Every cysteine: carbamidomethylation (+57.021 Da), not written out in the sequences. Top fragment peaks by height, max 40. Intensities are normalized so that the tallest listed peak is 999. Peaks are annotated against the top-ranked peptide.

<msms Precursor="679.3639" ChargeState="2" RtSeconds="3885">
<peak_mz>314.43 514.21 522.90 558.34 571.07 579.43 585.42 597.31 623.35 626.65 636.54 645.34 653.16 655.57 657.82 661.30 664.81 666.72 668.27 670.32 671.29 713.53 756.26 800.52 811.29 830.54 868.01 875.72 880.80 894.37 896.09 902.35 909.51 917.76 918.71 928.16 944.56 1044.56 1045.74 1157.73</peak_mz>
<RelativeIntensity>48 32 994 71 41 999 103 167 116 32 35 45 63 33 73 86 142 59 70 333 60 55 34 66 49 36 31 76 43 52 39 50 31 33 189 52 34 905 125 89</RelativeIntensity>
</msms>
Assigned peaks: 314.43 b3 | 522.90 y8^2 | 558.34 b5 | 579.43 y9^2 | 585.42 y4 | 645.34 b6 | 670.32 p-18^2 | 713.53 y5 | 800.52 y6 | 1044.56 y8 | 1045.74 y8+i | 1157.73 y9
Best hit: TVLPFSQEFQR(+6.02)
Certainty: 99%
Next best: n/a
Mods: a heavy SILAC label on R11; Monoisotopic mass: 1356.7133 Da; Mass error: -0.1 ppm; Bond coverage: 5 of 10; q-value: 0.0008; Protein's organism: Mus musculus; Residues the ladder does not order: T1-V2, P4-F5, E8-R11

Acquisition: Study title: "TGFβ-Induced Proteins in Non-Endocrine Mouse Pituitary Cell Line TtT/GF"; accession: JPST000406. Organism: Mus musculus. Sample details: strain: TtT/GF; material: cultured cells; silac mix: vehicle (light) and TGFβ (heavy); fraction: fraction 10. Peptides were produced with trypsin as the protease. The mass spectrometer was LTQ Orbitrap. Fragments were measured at unit resolution, so match them within 0.5 m/z.